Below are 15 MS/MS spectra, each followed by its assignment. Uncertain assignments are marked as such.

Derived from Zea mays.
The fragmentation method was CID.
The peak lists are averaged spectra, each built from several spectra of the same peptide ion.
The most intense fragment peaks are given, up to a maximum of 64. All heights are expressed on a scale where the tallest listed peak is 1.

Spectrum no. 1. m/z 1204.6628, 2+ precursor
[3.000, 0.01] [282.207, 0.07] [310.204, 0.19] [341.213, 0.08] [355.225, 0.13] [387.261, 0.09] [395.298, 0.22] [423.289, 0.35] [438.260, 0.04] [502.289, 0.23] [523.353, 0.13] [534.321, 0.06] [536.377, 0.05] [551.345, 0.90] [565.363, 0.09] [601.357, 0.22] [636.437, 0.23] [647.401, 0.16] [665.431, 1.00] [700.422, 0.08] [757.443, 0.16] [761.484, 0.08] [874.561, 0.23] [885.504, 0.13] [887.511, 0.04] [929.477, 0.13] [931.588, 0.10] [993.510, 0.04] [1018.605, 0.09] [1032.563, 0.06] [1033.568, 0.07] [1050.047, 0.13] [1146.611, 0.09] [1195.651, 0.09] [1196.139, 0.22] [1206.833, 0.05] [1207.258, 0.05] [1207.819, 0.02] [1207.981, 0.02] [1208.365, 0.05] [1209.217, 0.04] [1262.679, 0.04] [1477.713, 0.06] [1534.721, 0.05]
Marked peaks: 387.261 y3 +LVR; 502.289 y4 +D; 601.357 y5 +V; 700.422 y6 +V; 757.443 y7 +G; 885.504 y8 +Q; 1032.563 y9 +F; 1146.611 y10 +N; 1477.713 y13 +SED; 1534.721 y14 +G; 929.477 y17^2 +LPI; 993.510 y18^2 +Q; 1050.047 y19^2 +I; 310.204 b3 +PLV; 423.289 b4 +I; 551.345 b5 +Q; 761.484 b7 +LP; 874.561 b8 +I; 931.588 b9 +G; 1018.605 b10 +S; 1262.679 b12 +ED; 534.321 b5-NH3; 647.401 b6-NH3; 282.207 a3; 395.298 a4; 523.353 a5; 1195.651 precursor-H2O^2; 1196.139 precursor-NH3^2; 341.213 internal VIQ; 355.225 internal IQL; 1033.568 y9+i
Proposed peptides:
#1 PLVIQLPIGSEDNFQGVVDLVR (98%)
Bond coverage: 15 of 21

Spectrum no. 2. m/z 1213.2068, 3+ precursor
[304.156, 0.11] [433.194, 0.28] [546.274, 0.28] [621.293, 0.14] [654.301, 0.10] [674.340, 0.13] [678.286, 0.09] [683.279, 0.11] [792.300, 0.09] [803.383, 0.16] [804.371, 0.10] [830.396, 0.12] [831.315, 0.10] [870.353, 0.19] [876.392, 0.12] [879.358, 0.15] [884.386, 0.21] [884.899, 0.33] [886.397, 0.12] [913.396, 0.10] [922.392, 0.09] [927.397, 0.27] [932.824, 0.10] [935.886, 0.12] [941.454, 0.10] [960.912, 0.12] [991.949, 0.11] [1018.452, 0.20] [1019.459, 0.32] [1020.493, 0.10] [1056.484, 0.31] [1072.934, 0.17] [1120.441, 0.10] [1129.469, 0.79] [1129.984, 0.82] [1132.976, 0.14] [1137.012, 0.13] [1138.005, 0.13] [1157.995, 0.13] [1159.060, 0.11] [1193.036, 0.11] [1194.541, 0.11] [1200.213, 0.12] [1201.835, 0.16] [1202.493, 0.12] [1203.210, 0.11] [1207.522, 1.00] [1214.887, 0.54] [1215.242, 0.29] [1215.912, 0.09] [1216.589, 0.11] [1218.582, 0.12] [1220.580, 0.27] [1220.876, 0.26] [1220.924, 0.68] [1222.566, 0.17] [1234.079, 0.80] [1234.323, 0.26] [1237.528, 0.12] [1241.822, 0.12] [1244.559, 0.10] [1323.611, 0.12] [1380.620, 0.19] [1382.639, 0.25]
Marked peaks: 304.156 y2 +ER; 433.194 y3 +E; 546.274 y4 +L; 674.340 y5 +Q; 1018.452 y8 +SEQ; 1222.566 y10 +GF; 1323.611 y11 +T; 1380.620 y12 +G; 804.371 y14^2 +NI; 884.386 y15^2 +C[Carbamidomethyl]; 1137.012 y19^2; 621.293 b5; 913.396 y7-H2O; 1193.036 y20-NH3^2; 1207.522 precursor-NH3^3; 884.899 y15^2+i
Proposed peptides:
#1 LLAC[Carbamidomethyl]YDEQNEEYQTIC[Carbamidomethyl]NIGTGFSEQQLEER (90%)
Bond coverage: 12 of 29

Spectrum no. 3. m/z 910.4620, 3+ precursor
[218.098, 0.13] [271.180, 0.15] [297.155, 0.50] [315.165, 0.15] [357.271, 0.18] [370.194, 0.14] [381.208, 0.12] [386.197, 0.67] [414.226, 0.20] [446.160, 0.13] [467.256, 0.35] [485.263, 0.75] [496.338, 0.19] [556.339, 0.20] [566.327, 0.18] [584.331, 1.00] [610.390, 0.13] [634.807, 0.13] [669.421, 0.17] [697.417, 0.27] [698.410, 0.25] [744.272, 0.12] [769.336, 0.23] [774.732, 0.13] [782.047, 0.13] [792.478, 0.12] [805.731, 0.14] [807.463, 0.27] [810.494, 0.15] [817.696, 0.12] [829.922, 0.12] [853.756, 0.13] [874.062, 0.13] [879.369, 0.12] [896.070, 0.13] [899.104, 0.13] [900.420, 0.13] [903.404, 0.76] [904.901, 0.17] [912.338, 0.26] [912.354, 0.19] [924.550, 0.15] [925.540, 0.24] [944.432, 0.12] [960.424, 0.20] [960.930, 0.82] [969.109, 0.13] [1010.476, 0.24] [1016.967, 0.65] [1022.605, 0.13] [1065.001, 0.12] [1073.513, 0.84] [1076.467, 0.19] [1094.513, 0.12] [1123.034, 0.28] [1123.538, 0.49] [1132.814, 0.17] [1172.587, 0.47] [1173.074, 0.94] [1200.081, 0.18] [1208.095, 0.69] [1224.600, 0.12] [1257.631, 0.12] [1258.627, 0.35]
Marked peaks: 1010.476 y8; 769.336 y13^2; 903.404 y16^2 +PGN; 960.424 y17^2 +N; 1016.967 y18^2 +I; 1073.513 y19^2 +I; 1123.034 y20^2 +V; 1172.587 y21^2 +V; 1208.095 y22^2 +A; 805.731 y22^3; 1257.631 y23^2 +V; 315.165 b3 +NTV; 386.197 b4 +A; 485.263 b5 +V; 584.331 b6 +V; 697.417 b7 +I; 810.494 b8 +I; 924.550 b9 +N; 1200.081 b22^2; 1065.001 y19-NH3^2; 297.155 b3-H2O; 467.256 b5-H2O; 566.327 b6-H2O; 792.478 b8-H2O; 556.339 a6; 669.421 a7; 1123.538 y20^2+i; 1173.074 y21^2+i
Proposed peptides:
#1 NTVAVVIINPGNPC[Carbamidomethyl]GNVYSYEHLAK (90%)
Bond coverage: 11 of 24

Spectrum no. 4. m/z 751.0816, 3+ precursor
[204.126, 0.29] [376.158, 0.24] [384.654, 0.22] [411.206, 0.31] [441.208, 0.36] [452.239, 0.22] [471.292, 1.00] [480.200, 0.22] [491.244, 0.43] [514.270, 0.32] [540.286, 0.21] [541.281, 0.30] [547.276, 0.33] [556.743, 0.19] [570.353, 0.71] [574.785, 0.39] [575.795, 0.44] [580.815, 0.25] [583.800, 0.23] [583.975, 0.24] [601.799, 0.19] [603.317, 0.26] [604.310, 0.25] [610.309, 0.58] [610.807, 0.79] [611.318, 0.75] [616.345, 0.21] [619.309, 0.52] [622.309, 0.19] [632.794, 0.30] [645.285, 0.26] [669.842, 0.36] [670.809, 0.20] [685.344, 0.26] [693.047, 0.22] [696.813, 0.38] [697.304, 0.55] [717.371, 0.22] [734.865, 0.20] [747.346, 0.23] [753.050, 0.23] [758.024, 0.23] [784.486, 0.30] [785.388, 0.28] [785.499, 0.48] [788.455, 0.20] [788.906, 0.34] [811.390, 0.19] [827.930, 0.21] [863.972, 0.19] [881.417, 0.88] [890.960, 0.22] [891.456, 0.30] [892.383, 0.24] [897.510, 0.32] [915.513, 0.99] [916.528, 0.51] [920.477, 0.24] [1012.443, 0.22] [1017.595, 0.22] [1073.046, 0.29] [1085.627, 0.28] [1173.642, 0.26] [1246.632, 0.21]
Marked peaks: 204.126 y2 +GK; 471.292 y5 +PGL; 570.353 y6 +V; 784.486 y8 +TI; 915.513 y9 +M; 1085.627 y11 +AV; 697.304 b6; 881.417 b8 +LA; 441.208 b8^2; 540.286 b10^2 +VV; 583.800 b11^2 +S; 619.309 b12^2 +A; 890.960 b17^2; 897.510 y9-H2O; 574.785 b11-H2O^2; 610.309 b12-H2O^2; 610.807 b12-NH3^2; 611.318 b12-NH3^2+i; 891.456 b17^2+i; 916.528 y9+i
Proposed peptides:
#1 MSHQNVLAVVSAVMTIVPGLGK (90%)
Bond coverage: 10 of 21

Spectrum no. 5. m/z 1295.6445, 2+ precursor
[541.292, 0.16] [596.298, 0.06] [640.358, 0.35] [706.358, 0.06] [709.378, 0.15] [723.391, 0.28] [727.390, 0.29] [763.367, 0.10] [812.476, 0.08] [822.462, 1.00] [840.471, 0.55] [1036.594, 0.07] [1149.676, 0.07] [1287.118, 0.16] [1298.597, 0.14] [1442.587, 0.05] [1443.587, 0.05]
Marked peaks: 763.367 y7; 541.292 b5; 640.358 b6 +V; 727.390 b7 +S; 840.471 b8 +I; 1036.594 b10 +PV; 1149.676 b11 +I; 709.378 b7-H2O; 822.462 b8-H2O; 812.476 a8; 1287.118 precursor-NH3^2
Proposed peptides:
#1 LINEAVSIPVIGDGDNGYGNSMNIK (90%)
Bond coverage: 7 of 24

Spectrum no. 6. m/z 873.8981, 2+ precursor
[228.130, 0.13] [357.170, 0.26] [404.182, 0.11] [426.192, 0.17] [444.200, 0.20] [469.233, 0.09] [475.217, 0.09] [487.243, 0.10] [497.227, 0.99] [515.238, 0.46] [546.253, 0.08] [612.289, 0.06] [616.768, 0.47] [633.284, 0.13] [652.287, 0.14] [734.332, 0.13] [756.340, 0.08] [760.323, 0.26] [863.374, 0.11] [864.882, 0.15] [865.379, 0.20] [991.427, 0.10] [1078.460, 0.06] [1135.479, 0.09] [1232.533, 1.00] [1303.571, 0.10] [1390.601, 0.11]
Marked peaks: 404.182 y4; 475.217 y5 +A; 546.253 y6 +A; 633.284 y7 +S; 734.332 y8 +T; 863.374 y9 +E; 991.427 y10 +Q; 1078.460 y11 +S; 1135.479 y12 +G; 1232.533 y13 +P; 616.768 y13^2; 1303.571 y14 +A; 652.287 y14^2; 1390.601 y15 +S; 760.323 y16^2 +E; 228.130 b2 +NI; 357.170 b3 +E; 444.200 b4 +S; 515.238 b5 +A; 612.289 b6 +P; 756.340 b8 +GS; 426.192 b4-H2O; 497.227 b5-H2O; 487.243 a5; 864.882 precursor-H2O^2; 865.379 precursor-NH3^2
Proposed peptides:
#1 NIESAPGSQETSAAGGDR (99%)
Bond coverage: 13 of 17

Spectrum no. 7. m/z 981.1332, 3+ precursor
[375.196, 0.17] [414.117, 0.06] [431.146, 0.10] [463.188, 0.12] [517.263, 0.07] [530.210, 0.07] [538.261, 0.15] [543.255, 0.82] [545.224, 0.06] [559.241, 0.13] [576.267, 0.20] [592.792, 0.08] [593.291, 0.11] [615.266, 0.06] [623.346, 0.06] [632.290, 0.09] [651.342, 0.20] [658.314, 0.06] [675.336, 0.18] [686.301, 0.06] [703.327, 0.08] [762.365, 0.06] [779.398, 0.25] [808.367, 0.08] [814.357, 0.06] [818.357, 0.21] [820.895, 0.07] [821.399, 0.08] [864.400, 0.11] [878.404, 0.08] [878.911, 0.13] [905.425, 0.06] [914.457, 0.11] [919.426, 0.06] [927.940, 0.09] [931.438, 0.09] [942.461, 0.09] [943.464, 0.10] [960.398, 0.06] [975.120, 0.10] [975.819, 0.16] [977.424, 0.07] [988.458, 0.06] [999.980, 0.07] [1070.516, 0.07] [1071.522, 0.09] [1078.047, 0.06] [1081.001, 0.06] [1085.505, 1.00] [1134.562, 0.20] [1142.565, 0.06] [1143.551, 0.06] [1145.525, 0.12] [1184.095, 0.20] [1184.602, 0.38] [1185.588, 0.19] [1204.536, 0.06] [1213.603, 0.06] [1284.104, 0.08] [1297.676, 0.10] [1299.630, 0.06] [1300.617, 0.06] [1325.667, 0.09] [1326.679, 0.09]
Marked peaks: 517.263 y5; 632.290 y6 +D; 703.327 y7 +A; 818.357 y8 +D; 931.438 y9 +L; 988.458 y10 +G; 1085.505 y11 +P; 543.255 y11^2; 1184.602 y12 +V; 592.792 y12^2; 1299.630 y13 +D; 808.367 y16^2 +N[Deamidated]NS; 1284.104 y25^2; 905.425 y26^3 +F; 375.196 b3 +NLF; 538.261 b4 +Y; 651.342 b5 +L; 779.398 b7 +GA; 942.461 b8 +Y; 1071.522 b9 +Q[Deamidated]; 1142.565 b10 +A; 1213.603 b11 +A; 1326.679 b12 +I; 615.266 y6-NH3; 686.301 y7-NH3; 762.365 b7-NH3; 623.346 a5; 914.457 a8; 1185.588 a11; 975.120 precursor-H2O^3; 593.291 y12^2+i; 943.464 b8+i; 1143.551 b10+i; 1300.617 y13+i
Proposed peptides:
#1 NLFYLGAYQ[Deamidated]AAIN[Deamidated]NSDVPGLDADAAAER (45%)
#2 NLFYLGAYQ[Deamidated]AAINN[Deamidated]SDVPGLDADAAAER (40%)
#3 NLFYLGAYQAAIN[Deamidated]N[Deamidated]SDVPGLDADAAAER (15%)

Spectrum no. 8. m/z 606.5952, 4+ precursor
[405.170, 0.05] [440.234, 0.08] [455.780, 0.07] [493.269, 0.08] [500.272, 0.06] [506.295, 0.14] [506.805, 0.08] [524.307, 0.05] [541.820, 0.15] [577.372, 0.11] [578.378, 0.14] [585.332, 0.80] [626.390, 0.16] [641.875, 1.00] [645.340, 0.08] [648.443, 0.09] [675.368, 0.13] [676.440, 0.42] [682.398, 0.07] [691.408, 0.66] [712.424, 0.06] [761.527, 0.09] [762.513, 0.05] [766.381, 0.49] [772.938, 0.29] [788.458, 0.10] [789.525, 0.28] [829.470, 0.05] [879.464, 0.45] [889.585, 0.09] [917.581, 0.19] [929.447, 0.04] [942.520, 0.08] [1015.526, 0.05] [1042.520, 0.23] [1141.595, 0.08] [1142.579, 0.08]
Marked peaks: 626.390 y5; 455.780 y7^2 +QR; 506.295 y8^2 +T; 541.820 y9^2 +A; 585.332 y10^2 +S; 641.875 y11^2 +L; 691.408 y12^2 +V; 772.938 y13^2 +Y; 829.470 y14^2 +L; 493.269 b4; 766.381 b6 +LC[Carbamidomethyl]; 879.464 b7 +L; 440.234 b7^2; 1042.520 b8 +Y; 1141.595 b9 +V; 682.398 y12-H2O^2; 506.805 y8^2+i
Proposed peptides:
#1 LIHELC[Carbamidomethyl]LYVLSATQRPQLIR (99%)
Bond coverage: 10 of 19

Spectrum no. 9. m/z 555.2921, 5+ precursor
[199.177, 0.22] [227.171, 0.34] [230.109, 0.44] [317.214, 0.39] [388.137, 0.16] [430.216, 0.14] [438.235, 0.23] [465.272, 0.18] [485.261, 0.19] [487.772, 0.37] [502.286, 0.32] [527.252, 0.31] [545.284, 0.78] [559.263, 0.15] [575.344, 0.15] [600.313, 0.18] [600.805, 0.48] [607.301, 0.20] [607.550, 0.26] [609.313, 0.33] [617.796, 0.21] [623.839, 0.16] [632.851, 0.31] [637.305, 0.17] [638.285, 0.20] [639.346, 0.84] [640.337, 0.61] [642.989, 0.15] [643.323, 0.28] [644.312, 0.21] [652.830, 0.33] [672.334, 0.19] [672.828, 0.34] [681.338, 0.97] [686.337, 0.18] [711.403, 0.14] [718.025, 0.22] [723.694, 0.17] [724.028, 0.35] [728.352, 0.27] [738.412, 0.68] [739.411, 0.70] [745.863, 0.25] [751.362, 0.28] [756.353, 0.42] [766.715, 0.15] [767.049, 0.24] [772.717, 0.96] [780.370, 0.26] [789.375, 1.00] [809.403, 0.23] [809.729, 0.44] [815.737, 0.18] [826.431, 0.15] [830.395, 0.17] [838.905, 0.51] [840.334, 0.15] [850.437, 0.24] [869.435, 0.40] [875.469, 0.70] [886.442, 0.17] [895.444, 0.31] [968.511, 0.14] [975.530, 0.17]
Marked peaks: 317.214 y3 +LGK; 502.286 y5 +NA; 639.346 y6 +H; 738.412 y7 +V; 875.469 y8 +H; 438.235 y8^2; 487.772 y9^2 +V; 545.284 y10^2 +D; 609.313 y11^2 +Q; 652.830 y12^2 +S; 681.338 y13^2 +G; 745.863 y14^2 +E; 789.375 y15^2 +S; 838.905 y16^2 +V; 895.444 y17^2 +L; 642.989 y18^3 +H; 723.694 y20^3 +LE; 772.717 y21^3 +F; 815.737 y22^3 +Q[Deamidated]; 227.171 b2 +LL; 485.261 y5-NH3; 600.313 y11-H2O^2; 600.805 y11-NH3^2; 644.312 y12-NH3^2; 672.334 y13-H2O^2; 672.828 y13-NH3^2; 780.370 y15-H2O^2; 830.395 y16-NH3^2; 886.442 y17-H2O^2; 199.177 a2; 388.137 internal GSQD; 527.252 internal FLEH; 643.323 y18^3+i; 724.028 y20^3+i
Proposed peptides:
#1 LLTQ[Deamidated]FLEHLVSEGSQDVHVHNALGK (99%)
Bond coverage: 19 of 24

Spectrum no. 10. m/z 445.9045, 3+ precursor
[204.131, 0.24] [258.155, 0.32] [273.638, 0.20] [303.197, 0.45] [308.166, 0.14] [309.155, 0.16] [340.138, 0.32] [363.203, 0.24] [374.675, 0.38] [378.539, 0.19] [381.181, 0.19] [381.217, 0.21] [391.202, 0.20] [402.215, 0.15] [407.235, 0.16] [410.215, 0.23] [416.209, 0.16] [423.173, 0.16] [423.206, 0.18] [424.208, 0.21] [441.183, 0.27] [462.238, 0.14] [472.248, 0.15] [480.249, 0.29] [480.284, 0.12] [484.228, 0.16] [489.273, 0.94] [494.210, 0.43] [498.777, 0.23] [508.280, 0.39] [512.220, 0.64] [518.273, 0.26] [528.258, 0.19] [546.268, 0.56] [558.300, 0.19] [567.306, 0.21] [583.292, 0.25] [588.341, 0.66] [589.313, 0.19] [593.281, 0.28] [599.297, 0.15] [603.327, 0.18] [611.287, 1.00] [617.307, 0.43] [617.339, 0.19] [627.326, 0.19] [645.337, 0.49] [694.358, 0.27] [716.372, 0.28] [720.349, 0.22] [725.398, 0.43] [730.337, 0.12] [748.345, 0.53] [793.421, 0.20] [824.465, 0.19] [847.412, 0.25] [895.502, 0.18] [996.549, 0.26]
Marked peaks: 204.131 y2 +GK; 303.197 y3 +V; 489.273 y4 +W; 588.341 y5 +V; 725.398 y6 +H; 363.203 y6^2; 824.465 y7 +V; 895.502 y8 +A; 996.549 y9 +T; 498.777 y9^2; 567.306 y10^2 +H; 378.539 y10^3; 402.215 y11^3 +A; 340.138 b3 +MAH; 441.183 b4 +T; 512.220 b5 +A; 611.287 b6 +V; 748.345 b7 +H; 374.675 b7^2; 847.412 b8 +V; 424.208 b8^2; 472.248 y4-NH3; 558.300 y10-H2O^2; 423.173 b4-H2O; 494.210 b5-H2O; 593.281 b6-H2O; 730.337 b7-H2O; 484.228 a5; 583.292 a6; 720.349 a7; 308.166 internal AVH; 381.181 internal AHTA; 407.235 internal AVHV; 423.206 internal HVW
Proposed peptides:
#1 MAHTAVHVWVGK (99%)
Bond coverage: 10 of 11

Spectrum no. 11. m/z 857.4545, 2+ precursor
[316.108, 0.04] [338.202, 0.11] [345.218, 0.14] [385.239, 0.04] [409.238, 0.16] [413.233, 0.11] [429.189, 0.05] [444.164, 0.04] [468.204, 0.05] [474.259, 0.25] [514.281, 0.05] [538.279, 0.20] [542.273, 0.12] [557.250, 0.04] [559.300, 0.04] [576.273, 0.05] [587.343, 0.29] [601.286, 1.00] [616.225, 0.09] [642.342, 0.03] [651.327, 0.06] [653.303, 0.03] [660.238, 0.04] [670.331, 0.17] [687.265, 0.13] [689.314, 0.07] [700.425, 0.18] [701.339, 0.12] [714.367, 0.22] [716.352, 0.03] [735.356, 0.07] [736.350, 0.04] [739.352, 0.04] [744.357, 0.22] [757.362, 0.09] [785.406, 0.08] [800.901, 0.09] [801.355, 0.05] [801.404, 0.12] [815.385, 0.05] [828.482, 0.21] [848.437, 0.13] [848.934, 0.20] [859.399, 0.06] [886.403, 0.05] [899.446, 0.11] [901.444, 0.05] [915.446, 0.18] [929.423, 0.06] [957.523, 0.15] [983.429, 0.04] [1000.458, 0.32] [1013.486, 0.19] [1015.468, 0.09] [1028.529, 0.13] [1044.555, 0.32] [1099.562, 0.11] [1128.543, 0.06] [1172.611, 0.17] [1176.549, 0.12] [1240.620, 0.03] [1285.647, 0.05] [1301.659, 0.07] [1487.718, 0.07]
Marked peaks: 345.218 y3 +AVR; 474.259 y4 +E; 587.343 y5 +L; 700.425 y6 +I; 828.482 y7 +Q; 957.523 y8 +E; 1044.555 y9 +S; 1172.611 y10 +Q; 1301.659 y11 +E; 651.327 y11^2; 1487.718 y13 +GE; 744.357 y13^2; 800.901 y14^2 +I; 413.233 b4; 542.273 b5 +E; 670.331 b6 +Q; 757.362 b7 +S; 886.403 b8 +E; 1240.620 b11 +QIL; 735.356 y13-H2O^2; 653.303 b6-NH3; 739.352 b7-H2O; 385.239 a4; 514.281 a5; 642.342 a6; 848.437 precursor-H2O^2; 848.934 precursor-NH3^2; 316.108 internal GEE; 429.189 internal IGEE; 444.164 internal GEEQ; 801.404 y14^2+i
Proposed peptides:
#1 LIGEEQSEQILEAVR (99%)
Bond coverage: 11 of 14

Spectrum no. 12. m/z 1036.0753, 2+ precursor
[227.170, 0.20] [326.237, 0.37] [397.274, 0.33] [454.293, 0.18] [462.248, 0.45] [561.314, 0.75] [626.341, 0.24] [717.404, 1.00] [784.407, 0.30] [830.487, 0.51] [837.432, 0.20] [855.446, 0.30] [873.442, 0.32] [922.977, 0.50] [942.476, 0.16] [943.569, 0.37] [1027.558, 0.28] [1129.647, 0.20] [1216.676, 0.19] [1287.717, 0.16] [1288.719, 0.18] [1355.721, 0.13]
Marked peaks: 462.248 y4; 561.314 y5 +V; 717.404 y7 +GV; 830.487 y8 +L; 943.569 y9 +L; 1129.647 y10 +W; 1216.676 y11 +S; 1287.717 y12 +A; 873.442 y18^2; 922.977 y19^2 +V; 227.170 b2 +LI; 326.237 b3 +V; 397.274 b4 +A; 454.293 b5 +G; 626.341 b7 +GD; 784.407 b9 +GT; 855.446 b10 +A; 942.476 b11 +S; 837.432 b10-H2O; 1027.558 precursor-NH3^2; 1288.719 y12+i
Proposed peptides:
#1 LIVAGGDGTASWLLGVVSDLK (99%)
Bond coverage: 13 of 20

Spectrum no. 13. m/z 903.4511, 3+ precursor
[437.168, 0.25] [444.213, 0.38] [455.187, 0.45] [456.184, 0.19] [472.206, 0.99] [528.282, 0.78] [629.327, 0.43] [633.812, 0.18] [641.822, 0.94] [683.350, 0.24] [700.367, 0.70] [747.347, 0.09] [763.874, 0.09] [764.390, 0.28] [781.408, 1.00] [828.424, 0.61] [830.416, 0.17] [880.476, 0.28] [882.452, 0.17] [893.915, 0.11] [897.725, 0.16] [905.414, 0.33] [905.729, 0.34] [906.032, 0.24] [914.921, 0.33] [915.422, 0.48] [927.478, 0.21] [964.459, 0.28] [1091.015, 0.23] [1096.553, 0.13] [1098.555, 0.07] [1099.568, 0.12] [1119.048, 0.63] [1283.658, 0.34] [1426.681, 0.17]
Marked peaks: 528.282 y5; 629.327 y6 +T; 700.367 y7 +A; 828.424 y8 +Q; 927.478 y9 +V; 1098.555 y12 +GGG; 641.822 y14^2 +PS; 914.921 y19^2; 964.459 y20^2 +V; 1119.048 y23^2 +PLV; 472.206 b6; 781.408 b9 +PLV; 880.476 b10 +V; 1096.553 b12 +SE; 1426.681 b15 +SGW; 683.350 y7-NH3; 455.187 b6-NH3; 764.390 b9-NH3; 444.213 a6; 456.184 b6-NH3+i; 915.422 y19^2+i
Proposed peptides:
#1 NGGSGVPLVVSESGWPSGGGVQATPANAR (90%)
Bond coverage: 11 of 28

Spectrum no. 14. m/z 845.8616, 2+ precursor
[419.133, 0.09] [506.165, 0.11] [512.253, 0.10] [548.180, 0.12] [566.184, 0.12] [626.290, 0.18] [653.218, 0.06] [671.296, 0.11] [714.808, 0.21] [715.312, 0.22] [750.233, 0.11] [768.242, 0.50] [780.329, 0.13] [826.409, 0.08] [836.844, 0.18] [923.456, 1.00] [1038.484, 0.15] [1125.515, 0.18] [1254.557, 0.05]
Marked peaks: 512.253 y4; 626.290 y5 +N; 826.409 y7 +SL; 923.456 y8 +P; 1038.484 y9 +D; 1125.515 y10 +S; 1254.557 y11 +E; 671.296 y12^2 +S; 714.808 y13^2 +S; 780.329 y14^2 +M; 566.184 b5; 653.218 b6 +S; 768.242 b7 +D; 419.133 b4-H2O; 548.180 b5-H2O; 750.233 b7-H2O; 836.844 precursor-H2O^2; 715.312 y13^2+i
Proposed peptides:
#1 MMSSESDPSLNAEHR (99%)
Bond coverage: 10 of 14

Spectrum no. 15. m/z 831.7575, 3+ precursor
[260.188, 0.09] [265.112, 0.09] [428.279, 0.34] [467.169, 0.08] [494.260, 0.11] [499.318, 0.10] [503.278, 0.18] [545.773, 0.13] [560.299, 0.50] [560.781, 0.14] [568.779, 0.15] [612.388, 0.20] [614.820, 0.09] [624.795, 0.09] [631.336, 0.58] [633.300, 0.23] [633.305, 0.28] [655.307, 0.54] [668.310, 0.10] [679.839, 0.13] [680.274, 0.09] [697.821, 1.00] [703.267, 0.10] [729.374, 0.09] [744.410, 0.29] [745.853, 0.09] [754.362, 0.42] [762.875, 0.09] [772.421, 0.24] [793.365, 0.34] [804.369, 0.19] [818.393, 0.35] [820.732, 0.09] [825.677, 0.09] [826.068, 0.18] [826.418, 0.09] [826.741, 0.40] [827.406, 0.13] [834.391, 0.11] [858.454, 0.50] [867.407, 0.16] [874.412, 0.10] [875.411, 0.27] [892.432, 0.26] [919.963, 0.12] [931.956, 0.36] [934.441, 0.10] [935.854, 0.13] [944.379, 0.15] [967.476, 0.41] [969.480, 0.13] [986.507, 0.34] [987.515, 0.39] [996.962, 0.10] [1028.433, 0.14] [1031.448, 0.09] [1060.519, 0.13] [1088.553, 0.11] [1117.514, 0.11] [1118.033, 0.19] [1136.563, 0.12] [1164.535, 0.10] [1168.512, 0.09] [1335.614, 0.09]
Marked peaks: 260.188 y2 +IK; 503.278 y5 +GAD; 560.299 y6 +G; 631.336 y7 +A; 744.410 y8 +L; 858.454 y9 +N; 986.507 y10 +Q; 614.820 y12^2 +EL; 919.963 y18^2; 655.307 b6; 1136.563 b11; 568.779 b11^2; 633.305 b12^2 +E; 697.821 b13^2 +E; 754.362 b14^2 +L; 818.393 b15^2 +Q; 875.411 b16^2 +N; 931.956 b17^2 +L; 967.476 b18^2 +A; 1117.514 b22^2; 969.480 y10-NH3; 624.795 b12-NH3^2; 745.853 b14-NH3^2; 826.068 precursor-NH3^3; 987.515 y10+i; 1118.033 b22^2+i
Proposed peptides:
#1 NRPSEAPPTSVEELQNLAGGADIK (99%)
Bond coverage: 11 of 23